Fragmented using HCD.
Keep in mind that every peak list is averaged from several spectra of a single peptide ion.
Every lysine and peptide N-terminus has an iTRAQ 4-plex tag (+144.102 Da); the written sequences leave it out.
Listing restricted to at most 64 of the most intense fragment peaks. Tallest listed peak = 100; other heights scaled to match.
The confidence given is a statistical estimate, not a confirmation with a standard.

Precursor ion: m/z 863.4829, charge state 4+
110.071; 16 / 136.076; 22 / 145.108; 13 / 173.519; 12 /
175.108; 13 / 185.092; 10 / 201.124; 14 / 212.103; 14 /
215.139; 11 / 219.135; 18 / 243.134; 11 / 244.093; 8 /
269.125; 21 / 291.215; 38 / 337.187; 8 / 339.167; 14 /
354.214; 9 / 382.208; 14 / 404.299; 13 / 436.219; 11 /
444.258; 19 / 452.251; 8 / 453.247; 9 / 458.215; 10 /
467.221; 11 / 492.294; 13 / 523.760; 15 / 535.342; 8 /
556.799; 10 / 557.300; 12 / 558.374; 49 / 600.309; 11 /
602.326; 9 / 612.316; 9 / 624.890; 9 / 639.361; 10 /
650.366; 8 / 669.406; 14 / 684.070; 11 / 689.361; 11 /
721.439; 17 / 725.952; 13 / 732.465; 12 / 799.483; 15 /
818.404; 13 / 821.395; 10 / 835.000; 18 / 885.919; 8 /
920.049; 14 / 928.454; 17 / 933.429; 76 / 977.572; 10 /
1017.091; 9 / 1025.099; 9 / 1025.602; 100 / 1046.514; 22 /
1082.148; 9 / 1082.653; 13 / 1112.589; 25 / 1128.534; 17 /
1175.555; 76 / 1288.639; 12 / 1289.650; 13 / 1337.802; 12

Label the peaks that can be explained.
291.215 y1; 404.299 y2; 558.374 y4; 721.439 y5; 1337.802 y10; 669.406 y10 2+; 725.952 y11 2+; 799.483 y12 2+; 835.000 y13 2+; 920.049 y15 2+; 1025.602 y17 2+; 684.070 y17 3+; 1082.148 y18 2+; 444.258 b3; 602.326 b5; 689.361 b6; 818.404 b7; 933.429 b8; 1046.514 b9; 1175.555 b10; 1288.639 b11; 1017.091 y17-NH3 2+; 201.124 internal IS; 212.103 internal PN; 215.139 internal IE-CO; 243.134 internal IE; 269.125 internal PNG; 382.208 internal LPNG; 453.247 internal PNGLA; 600.309 internal PNGLAF; 136.076 Imm-Y; 145.108 whole tag; 1082.653 y18 2+ 13C; 1289.650 b11 13C

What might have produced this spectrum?
1) GIETGSEDLEILPNGLAFISSGLKYPGIK	99%

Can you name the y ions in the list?
y1, y2, y4, y5, y10, y11, y12, y13, y15, y17 and y18.